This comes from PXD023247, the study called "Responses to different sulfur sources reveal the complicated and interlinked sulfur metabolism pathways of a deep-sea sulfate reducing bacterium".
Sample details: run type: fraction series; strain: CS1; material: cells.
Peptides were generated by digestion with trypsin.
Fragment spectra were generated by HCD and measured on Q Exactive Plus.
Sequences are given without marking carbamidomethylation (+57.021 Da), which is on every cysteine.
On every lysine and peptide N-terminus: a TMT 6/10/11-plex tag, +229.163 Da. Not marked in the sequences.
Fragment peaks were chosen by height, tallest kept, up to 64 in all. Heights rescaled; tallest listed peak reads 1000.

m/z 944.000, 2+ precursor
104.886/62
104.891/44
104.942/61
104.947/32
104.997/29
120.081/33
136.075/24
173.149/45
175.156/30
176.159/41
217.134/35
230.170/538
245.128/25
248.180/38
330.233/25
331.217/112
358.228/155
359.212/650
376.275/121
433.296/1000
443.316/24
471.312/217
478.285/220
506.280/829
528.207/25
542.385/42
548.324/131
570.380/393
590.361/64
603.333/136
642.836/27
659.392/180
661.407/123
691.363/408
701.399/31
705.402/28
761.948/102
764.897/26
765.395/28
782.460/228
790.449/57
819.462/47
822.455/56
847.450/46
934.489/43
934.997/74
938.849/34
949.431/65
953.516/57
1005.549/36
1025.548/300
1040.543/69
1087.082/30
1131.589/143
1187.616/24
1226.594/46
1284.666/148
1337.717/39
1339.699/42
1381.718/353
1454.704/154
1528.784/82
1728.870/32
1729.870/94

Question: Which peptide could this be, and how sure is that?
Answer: EFPPFSYEIDGK
Match confidence: very strong

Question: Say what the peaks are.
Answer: 376.275 = y1 | 433.296 = y2 | 548.324 = y3 | 661.407 = y4 | 790.449 = y5 | 953.516 = y6 | 1040.543 = y7 | 1187.616 = y8 | 1284.666 = y9 | 642.836 = y9²⁺ | 1381.718 = y10 | 691.363 = y10²⁺ | 1528.784 = y11 | 764.897 = y11²⁺ | 359.212 = b1 | 506.280 = b2 | 603.333 = b3 | 847.450 = b5 | 934.489 = b6 | 1226.594 = b8 | 1454.704 = b10 | 331.217 = a1 | 478.285 = a2 | 819.462 = a5 | 934.997 = parent-H2O²⁺ | 217.134 = FP-CO internal | 245.128 = FP internal | 120.081 = imm(F) | 136.075 = imm(Y) | 230.170 = intact tag | 765.395 = y11²⁺ 13C

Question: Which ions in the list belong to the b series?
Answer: b1, b2, b3, b5, b6, b8 and b10.

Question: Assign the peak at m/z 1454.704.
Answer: m/z 1454.704 corresponds to b10, i.e. the first 10 residues (EFPPFSYEID), charge 1+.